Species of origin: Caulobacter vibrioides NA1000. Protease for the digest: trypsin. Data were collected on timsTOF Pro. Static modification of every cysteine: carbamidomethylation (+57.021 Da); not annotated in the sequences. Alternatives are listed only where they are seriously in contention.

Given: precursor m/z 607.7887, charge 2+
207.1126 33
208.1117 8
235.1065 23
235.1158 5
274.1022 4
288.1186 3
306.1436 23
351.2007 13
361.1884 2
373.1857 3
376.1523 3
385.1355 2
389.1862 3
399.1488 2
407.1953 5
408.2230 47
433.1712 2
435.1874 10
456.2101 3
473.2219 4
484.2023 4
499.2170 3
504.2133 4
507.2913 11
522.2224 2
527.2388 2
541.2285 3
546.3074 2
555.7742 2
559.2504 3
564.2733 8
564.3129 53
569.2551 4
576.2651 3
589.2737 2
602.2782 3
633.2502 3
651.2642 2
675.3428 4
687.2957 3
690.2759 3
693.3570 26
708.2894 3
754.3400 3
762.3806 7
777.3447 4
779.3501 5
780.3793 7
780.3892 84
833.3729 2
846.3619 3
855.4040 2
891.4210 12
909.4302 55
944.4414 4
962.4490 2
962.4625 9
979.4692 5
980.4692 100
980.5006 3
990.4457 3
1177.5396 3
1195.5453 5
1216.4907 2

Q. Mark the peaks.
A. 980.4692 -> y10+ | 780.3892 -> y8+ | 909.4302 -> y9+ | 564.3129 -> y6+ | 408.2230 -> y4+ | 207.1126 -> a2+ | 693.3570 -> y7+ | 306.1436 -> b3+ | 235.1065 -> b2+ | 351.2007 -> y3+ | 891.4210 -> y9-H2O+ | 507.2913 -> y5+ | 435.1874 -> b4+ | 962.4625 -> y10-H2O+ | 564.2733 -> y11++ | 762.3806 -> y8-H2O+ | 407.1953 -> a4+ | 274.1022 -> internal SEG | 504.2133 -> b5-H2O+ | 675.3428 -> y7-H2O+ | 690.2759 -> b7-H2O+ | 633.2502 -> b6-H2O+ | 846.3619 -> b9-H2O+ | 288.1186 -> internal AES | 708.2894 -> b7+ | 361.1884 -> internal GVGF | 651.2642 -> b6+ | 522.2224 -> b5+

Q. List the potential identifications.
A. SFAESEGVGFGK, probability 0.99

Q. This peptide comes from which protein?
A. Glutamate--tRNA ligase (gltX, Q9A721), residues 417 to 428.